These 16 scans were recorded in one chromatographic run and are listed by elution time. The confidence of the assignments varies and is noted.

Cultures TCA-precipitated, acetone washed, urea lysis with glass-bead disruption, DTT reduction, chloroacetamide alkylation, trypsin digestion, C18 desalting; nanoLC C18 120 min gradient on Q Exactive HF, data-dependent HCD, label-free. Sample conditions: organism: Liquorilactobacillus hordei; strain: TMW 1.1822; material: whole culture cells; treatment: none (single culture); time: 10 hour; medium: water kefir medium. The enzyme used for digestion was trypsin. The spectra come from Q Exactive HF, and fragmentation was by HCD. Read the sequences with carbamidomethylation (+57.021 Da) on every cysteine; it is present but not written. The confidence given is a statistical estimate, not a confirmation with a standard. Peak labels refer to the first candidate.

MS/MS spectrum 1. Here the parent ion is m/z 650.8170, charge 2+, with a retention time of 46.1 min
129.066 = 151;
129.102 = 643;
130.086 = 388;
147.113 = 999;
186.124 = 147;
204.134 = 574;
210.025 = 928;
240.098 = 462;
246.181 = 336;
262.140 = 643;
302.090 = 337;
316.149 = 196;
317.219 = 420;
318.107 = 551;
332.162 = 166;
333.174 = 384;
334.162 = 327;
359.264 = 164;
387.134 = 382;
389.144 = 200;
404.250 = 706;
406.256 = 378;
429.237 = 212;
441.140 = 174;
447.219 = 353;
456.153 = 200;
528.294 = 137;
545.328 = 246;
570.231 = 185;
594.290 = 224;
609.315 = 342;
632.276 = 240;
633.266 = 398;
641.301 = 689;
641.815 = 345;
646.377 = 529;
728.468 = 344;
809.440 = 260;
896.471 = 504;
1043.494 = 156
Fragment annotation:
y1-H2O: 129.10
y1-NH3: 130.09
y1: 147.11
b2-NH3: 240.10
y2: 246.18
y3: 359.26
b3-NH3: 387.13
y5: 545.33
y6: 646.38
y7: 809.44
y8: 896.47
Putative IDs:
1) QQM[+15.9949]SYTGEIVK selected as M+1 (prob. 99%)
Mods: oxidation on M3; Share of listed intensity explained: 33%; Protein match: Glutamate--tRNA ligase (gltX, A0A3S6QSF0); Residues: 379-389; Measured neutral mass: 1299.619 Da (M+1 peak); Order not shown by the fragments: Q1-M3, G7-E8

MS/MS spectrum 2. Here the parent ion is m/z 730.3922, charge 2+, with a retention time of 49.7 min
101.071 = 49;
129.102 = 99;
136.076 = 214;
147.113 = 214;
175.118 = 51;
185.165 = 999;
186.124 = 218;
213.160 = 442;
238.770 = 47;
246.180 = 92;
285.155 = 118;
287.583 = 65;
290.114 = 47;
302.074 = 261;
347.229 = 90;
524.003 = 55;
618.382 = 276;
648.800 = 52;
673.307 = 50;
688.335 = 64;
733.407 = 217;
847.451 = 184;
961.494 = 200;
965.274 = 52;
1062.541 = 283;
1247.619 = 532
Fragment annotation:
y1-H2O: 129.10
y1: 147.11
a2: 185.17
b2: 213.16
y2: 246.18
y3: 347.23
y6: 618.38
y7: 733.41
y8: 847.45
y9: 961.49
y10: 1062.54
y13: 1247.62
Putative IDs:
1) VIGGATNNN[+0.9840]GTLTVK (prob. 98%)
Mods: deamidation on N9; Precursor error: +1.4 ppm; Share of listed intensity explained: 73%; Measured neutral mass: 1458.770 Da; Order not shown by the fragments: V1-I2, G3-A5, G10-L12

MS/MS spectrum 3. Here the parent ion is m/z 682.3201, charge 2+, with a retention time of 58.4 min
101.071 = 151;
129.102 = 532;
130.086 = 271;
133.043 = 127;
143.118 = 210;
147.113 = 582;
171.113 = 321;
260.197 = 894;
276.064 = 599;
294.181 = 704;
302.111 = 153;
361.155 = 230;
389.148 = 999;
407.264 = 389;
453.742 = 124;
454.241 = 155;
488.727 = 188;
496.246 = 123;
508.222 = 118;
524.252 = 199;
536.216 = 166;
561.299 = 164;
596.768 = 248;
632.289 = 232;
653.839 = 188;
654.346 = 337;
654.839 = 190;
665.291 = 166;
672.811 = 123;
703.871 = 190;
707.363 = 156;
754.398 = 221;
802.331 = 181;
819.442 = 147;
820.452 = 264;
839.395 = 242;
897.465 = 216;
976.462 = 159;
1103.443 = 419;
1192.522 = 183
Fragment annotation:
y1-H2O: 129.10
y1-NH3: 130.09
a2: 143.12
y1: 147.11
b2: 171.11
y2: 260.20
int(DW): 302.11
y7++: 488.73
b5: 524.25
y4: 561.30
y9++: 596.77
y10++: 632.29
precursor-H2O++: 672.81
b7: 802.33
y6: 839.40
y7: 976.46
b9: 1103.44
y9: 1192.52
Putative IDs:
1) VASEHYDWDLK selected as M+1 (prob. 99%)
Mods: none; Share of listed intensity explained: 47%; Protein match: 6-phosphogluconate dehydrogenase, decarboxylating (BSQ49_07235, A0A3Q8CDJ1); Residues: 345-355; Measured neutral mass: 1362.626 Da (M+1 peak); Order not shown by the fragments: S3-E4, Y6-D7, W8-D9

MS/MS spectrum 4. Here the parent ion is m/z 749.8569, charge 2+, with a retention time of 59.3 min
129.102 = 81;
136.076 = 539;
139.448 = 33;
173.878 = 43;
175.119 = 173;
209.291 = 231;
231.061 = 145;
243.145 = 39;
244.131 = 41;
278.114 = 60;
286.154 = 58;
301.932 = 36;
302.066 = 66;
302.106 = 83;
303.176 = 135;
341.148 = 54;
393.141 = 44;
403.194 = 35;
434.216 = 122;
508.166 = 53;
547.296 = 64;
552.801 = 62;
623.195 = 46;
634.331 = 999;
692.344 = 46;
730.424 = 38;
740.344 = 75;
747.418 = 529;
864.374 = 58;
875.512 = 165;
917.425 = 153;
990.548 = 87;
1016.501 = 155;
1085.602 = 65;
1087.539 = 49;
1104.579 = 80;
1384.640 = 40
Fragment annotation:
immonium Y: 136.08
y1: 175.12
b2: 231.06
int(DK): 244.13
int(YN): 278.11
y2-NH3: 286.15
y2: 303.18
int(DYN): 393.14
y3: 434.22
b4: 508.17
y4: 547.30
y9++: 552.80
b5: 623.20
y5: 634.33
precursor-H2O++: 740.34
y6: 747.42
b7: 864.37
y7: 875.51
y8: 990.55
y9-NH3: 1087.54
y9: 1104.58
Putative IDs:
1) DDYNDKISLMQR selected as M+1 (prob. 99%)
Mods: none; Share of listed intensity explained: 75%; Protein match: ATP-dependent Clp protease ATP-binding subunit ClpX (clpX, A0A3Q8CM39); Residues: 274-285; Measured neutral mass: 1497.699 Da (M+1 peak); Order not shown by the fragments: none

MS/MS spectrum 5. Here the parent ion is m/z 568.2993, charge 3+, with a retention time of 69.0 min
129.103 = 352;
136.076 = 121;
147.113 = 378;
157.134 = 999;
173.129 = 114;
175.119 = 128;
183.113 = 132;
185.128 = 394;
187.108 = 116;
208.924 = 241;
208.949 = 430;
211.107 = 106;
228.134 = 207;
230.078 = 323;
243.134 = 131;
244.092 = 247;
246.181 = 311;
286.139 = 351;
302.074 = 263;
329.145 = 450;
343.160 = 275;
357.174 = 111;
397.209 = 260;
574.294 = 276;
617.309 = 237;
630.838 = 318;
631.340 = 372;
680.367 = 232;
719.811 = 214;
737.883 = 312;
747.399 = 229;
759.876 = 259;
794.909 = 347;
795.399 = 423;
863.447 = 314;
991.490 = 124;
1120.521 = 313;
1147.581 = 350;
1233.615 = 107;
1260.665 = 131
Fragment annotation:
y1-H2O: 129.10
y1: 147.11
b2-NH3: 211.11
b2: 228.13
y2: 246.18
int(NDV): 329.15
b3: 343.16
y10++: 574.29
y11++: 630.84
y11++ isotope: 631.34
y12++: 680.37
y13++: 737.88
y14++: 794.91
y10: 1147.58
y11: 1260.67
Putative IDs:
1) INDVLGTELKDEEVK selected as M+1 (prob. 99%)
Mods: none; Share of listed intensity explained: 40%; Protein match: Phenylalanine--tRNA ligase beta subunit (pheT, A0A3Q8C9C8); Residues: 420-434; Measured neutral mass: 1701.876 Da (M+1 peak); Order not shown by the fragments: G6-E13

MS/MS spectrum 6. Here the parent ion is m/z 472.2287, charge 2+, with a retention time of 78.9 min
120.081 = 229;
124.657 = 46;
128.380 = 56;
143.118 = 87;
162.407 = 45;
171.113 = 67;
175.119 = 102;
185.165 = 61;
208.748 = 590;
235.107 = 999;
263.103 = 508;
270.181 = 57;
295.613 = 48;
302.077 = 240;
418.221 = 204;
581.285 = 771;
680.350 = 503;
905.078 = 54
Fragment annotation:
immonium F: 120.08
y1: 175.12
a2: 235.11
b2: 263.10
y3: 418.22
y4: 581.29
y5: 680.35
Putative IDs:
1) DFVYGWR selected as M+1 (prob. 98%)
Mods: none; Share of listed intensity explained: 71%; Protein match: Solute-binding protein family 5 domain-containing protein (BSQ49_09670, A0A3S6QQU6); Residues: 114-120; Measured neutral mass: 942.443 Da (M+1 peak); Order not shown by the fragments: D1-F2, G5-W6

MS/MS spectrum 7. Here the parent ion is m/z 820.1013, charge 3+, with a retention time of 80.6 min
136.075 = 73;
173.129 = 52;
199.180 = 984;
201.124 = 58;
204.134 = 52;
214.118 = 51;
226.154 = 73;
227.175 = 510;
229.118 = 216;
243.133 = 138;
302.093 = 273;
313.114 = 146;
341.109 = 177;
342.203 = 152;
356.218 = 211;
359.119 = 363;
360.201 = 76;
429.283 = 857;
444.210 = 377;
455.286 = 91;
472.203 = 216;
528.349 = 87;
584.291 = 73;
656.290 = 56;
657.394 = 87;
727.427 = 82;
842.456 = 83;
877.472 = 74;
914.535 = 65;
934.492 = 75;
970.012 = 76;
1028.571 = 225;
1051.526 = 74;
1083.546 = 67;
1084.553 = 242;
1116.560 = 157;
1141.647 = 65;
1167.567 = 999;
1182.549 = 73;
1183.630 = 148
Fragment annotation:
immonium Y: 136.08
int(SL-CO): 173.13
a2: 199.18
int(SL): 201.12
y2: 204.13
int(PK): 226.15
b2: 227.18
int(VE): 229.12
int(IE): 243.13
b3: 356.22
y4: 429.28
y5: 528.35
y6: 657.39
y17++: 877.47
y9: 914.54
y18++: 934.49
y19++: 970.01
y10: 1028.57
y11: 1141.65
Putative IDs:
1) LIEYANGPSLEEINGTVEVPKGK selected as M+1 (prob. 98%)
Mods: none; Share of listed intensity explained: 50%; Protein match: Divalent metal cation transporter (BSQ49_10330, A0A3S6QR63); Residues: 13-35; Measured neutral mass: 2457.282 Da (M+1 peak); Order not shown by the fragments: G7-E12, G15-V17, P20-K21, G22-K23

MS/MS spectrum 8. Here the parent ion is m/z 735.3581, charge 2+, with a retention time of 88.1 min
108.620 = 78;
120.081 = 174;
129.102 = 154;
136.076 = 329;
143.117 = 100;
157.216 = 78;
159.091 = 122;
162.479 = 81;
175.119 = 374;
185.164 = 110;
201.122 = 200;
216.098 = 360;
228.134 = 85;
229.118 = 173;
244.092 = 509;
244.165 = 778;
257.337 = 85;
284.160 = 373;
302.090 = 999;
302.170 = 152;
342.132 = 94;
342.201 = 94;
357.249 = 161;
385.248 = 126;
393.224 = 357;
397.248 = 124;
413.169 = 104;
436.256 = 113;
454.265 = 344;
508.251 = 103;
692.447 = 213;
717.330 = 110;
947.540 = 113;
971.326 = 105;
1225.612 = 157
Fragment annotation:
immonium F: 120.08
y1-H2O: 129.10
immonium Y: 136.08
immonium W: 159.09
a2: 216.10
b2: 244.09
y2: 244.17
y3: 357.25
y7: 947.54
y9: 1225.61
Putative IDs:
1) NEYDWFEKLPK selected as M+1 (prob. 65%)
Measured neutral mass: 1468.702 Da (M+1 peak)

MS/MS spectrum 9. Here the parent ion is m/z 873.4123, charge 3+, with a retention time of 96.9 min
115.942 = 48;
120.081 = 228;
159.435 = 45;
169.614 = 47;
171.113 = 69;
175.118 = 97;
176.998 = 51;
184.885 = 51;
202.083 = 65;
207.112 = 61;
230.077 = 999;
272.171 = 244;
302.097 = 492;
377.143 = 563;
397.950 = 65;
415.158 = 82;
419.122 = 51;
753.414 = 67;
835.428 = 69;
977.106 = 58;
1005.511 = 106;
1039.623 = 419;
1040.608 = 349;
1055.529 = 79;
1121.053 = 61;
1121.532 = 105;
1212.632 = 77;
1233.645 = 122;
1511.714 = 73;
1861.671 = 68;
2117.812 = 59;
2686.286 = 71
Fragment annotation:
immonium F: 120.08
int(AV): 171.11
a2: 202.08
b2: 230.08
b3: 377.14
y7: 835.43
y19++: 1055.53
y20++: 1121.05
y11: 1233.65
y13: 1511.71
Putative IDs:
1) DNFMTAQQAVDYGLIDGIM[+15.9949]ENKK selected as M+1 (prob. 90%)
Mods: oxidation on M19; Share of listed intensity explained: 46%; Protein match: ATP-dependent Clp protease proteolytic subunit (clpP, A0A3S6QMX2); Residues: 172-194; Measured neutral mass: 2617.215 Da (M+1 peak); Order not shown by the fragments: D1-N2, T5-V10, D11-Y12, G13-D16, G17-K23

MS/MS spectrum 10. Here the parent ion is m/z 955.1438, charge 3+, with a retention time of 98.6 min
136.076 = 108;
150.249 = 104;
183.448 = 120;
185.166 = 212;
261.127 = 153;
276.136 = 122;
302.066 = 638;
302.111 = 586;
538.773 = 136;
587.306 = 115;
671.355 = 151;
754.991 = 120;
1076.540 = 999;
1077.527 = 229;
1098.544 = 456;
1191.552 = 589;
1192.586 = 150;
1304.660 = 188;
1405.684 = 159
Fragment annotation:
immonium Y: 136.08
y9++: 538.77
y9: 1076.54
b10: 1098.54
y10: 1191.55
y11: 1304.66
y12: 1405.68
Putative IDs:
1) RLGVAGEWDNPYVTLDPTFEAQEVR selected as M+1 (prob. 60%)
Measured neutral mass: 2862.410 Da (M+1 peak)

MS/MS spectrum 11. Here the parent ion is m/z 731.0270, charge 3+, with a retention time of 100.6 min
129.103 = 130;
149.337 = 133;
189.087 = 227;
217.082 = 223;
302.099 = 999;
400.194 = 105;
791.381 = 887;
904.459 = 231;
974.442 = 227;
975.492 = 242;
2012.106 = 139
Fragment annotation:
y1-H2O: 129.10
a2: 189.09
b2: 217.08
y7: 791.38
y8: 904.46
b9: 974.44
y9: 975.49
Putative IDs:
1) SETDANKDLLEALDSVN[+0.9840]EVK (prob. 80%)
Measured neutral mass: 2190.059 Da

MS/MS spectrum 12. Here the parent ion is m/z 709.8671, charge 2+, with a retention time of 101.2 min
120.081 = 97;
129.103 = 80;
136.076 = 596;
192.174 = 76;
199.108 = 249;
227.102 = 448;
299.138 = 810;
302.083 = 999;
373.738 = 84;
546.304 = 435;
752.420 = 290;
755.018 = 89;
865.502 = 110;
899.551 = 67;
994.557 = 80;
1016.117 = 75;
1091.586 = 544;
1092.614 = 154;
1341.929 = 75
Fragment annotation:
y1-H2O: 129.10
immonium Y: 136.08
int(PE-CO): 199.11
int(PE): 227.10
a2: 299.14
y9++: 546.30
y6: 752.42
y7: 865.50
y8: 994.56
y9: 1091.59
Putative IDs:
1) YYPEIYSLLEK selected as M+1 (prob. 90%)
Mods: none; Share of listed intensity explained: 68%; Protein match: Uncharacterized protein (BSQ49_02205, A0A3S6QME1); Residues: 30-40; Measured neutral mass: 1417.720 Da (M+1 peak); Order not shown by the fragments: Y6-K11

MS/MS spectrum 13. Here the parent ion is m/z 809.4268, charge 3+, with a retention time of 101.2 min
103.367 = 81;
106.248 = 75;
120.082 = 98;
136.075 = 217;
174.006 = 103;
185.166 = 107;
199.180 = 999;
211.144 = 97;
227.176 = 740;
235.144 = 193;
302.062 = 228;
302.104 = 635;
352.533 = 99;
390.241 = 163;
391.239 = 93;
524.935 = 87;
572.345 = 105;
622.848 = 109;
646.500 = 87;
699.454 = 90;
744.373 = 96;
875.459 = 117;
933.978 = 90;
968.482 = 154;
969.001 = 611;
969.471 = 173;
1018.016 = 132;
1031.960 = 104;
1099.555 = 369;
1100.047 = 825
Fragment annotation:
immonium F: 120.08
immonium Y: 136.08
a2: 199.18
b2: 227.18
b3: 390.24
y5: 572.35
y13++: 744.37
y15++: 875.46
y17++: 968.48
y18++: 1018.02
y19++: 1099.56
y19++ isotope: 1100.05
Putative IDs:
1) IIYVADYVEDGRVFPDVNIAR selected as M+2 (prob. 90%)
Mods: none; Share of listed intensity explained: 57%; Protein match: bis(5'-nucleosyl)-tetraphosphatase (symmetrical) (BSQ49_07855, A0A3S6QV75); Residues: 133-153; Measured neutral mass: 2425.259 Da (M+2 peak); Order not shown by the fragments: A5-D6, Y7-V8, E9-D16, V17-R21

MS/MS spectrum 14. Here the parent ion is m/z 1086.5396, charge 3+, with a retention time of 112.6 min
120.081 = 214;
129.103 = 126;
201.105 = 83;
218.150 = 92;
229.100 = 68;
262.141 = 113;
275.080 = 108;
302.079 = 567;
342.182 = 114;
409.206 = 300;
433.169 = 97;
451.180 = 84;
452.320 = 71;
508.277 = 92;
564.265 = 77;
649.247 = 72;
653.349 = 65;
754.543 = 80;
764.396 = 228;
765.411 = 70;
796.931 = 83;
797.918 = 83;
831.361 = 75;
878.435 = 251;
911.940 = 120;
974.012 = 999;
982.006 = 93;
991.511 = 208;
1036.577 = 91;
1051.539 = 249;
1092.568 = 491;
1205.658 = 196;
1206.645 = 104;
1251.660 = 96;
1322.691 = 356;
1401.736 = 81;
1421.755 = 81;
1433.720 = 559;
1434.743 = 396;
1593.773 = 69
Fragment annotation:
immonium F: 120.08
y1-H2O: 129.10
int(PM-CO): 201.11
int(PM): 229.10
y2: 262.14
int(NC): 275.08
int(PMI): 342.18
y3: 409.21
b4-H2O: 433.17
b4: 451.18
int(IKPL): 452.32
y4: 508.28
b5: 564.27
int(PLIEEA): 653.35
y7: 764.40
y8: 878.44
b16++: 911.94
y9: 991.51
y10: 1092.57
y11: 1205.66
b13: 1401.74
y13: 1433.72
y14: 1593.77
Putative IDs:
1) GYTEIKPLIEEAGFNCPMITLNGAQVFDK selected as M+2 (prob. 85%)
Mods: only the fixed ones; Share of listed intensity explained: 52%; Protein match: HAD family hydrolase (BSQ49_03215, A0A3Q8C8Y8); Residues: 45-73; Measured neutral mass: 3256.597 Da (M+2 peak); Order not shown by the fragments: G1-E4, K6-G13, F14-N15, P17-M18, G23-Q25, D28-K29

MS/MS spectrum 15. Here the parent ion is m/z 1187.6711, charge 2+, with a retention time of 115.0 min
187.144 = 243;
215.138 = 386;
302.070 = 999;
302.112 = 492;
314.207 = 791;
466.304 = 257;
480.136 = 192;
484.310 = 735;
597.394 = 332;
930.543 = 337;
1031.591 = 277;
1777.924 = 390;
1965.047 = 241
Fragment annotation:
a2: 187.14
b2: 215.14
b3: 314.21
b5-H2O: 466.30
b5: 484.31
b6: 597.39
Putative IDs:
1) TLVLGISGGQDSTLTGTLSQLAIK selected as M+1 (prob. 55%)
Measured neutral mass: 2373.328 Da (M+1 peak)

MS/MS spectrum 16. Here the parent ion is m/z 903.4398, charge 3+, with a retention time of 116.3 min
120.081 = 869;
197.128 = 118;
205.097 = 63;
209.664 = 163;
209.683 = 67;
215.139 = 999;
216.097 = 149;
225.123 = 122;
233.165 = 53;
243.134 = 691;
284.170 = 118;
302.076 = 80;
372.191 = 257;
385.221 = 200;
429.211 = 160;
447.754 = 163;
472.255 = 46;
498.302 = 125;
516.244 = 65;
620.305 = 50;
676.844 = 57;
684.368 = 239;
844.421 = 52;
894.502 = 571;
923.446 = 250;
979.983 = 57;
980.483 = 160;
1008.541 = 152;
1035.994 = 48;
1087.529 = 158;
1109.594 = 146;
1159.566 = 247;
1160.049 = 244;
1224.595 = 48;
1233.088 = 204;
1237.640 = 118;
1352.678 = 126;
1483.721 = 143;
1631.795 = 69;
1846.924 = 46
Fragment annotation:
immonium F: 120.08
int(FG): 205.10
a2: 215.14
int(SQ): 216.10
b2-H2O: 225.12
b2: 243.13
y2: 284.17
b3-H2O: 372.19
y3: 385.22
b4-H2O: 429.21
y8++: 447.75
y4: 498.30
b5-H2O: 516.24
y12++: 676.84
y6: 684.37
b8-H2O: 844.42
y8: 894.50
y16++: 923.45
y17++: 979.98
y17++ isotope: 980.48
y9: 1008.54
y19++: 1087.53
y10: 1109.59
y21++: 1159.57
b11: 1224.60
y22++: 1233.09
y11: 1237.64
y12: 1352.68
y13: 1483.72
Putative IDs:
1) ELFGSSQLSQFMDQTNPLGELTHK selected as M+1 (prob. 99%)
Mods: none; Share of listed intensity explained: 87%; Protein match: DNA-directed RNA polymerase subunit beta (rpoB, A0A3Q8CXX9); Residues: 465-488; Measured neutral mass: 2707.298 Da (M+1 peak); Order not shown by the fragments: E1-L2, G4-S5, S6-Q7, S9-F11, P17-L18, G19-E20, H23-K24